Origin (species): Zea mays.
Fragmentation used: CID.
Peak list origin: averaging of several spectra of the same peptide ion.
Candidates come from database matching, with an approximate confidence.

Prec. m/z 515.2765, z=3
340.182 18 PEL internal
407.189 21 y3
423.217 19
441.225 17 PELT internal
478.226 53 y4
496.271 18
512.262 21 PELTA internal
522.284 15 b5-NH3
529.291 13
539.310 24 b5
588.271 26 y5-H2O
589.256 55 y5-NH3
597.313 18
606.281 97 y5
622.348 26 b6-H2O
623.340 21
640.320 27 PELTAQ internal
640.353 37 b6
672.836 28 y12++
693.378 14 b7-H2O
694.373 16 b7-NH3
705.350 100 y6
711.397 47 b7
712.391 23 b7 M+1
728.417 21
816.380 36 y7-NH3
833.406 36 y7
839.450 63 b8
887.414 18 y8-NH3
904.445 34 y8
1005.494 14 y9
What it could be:
1. AKPELTAQVQAMEK (99%)
PTMs: none; Chemical formula: C66H114N18O22S; Monoisotopic mass: 1542.8076 Da; Explained intensity: 89%; Order taken from the database: A1-K2, P3-L5, M12-K14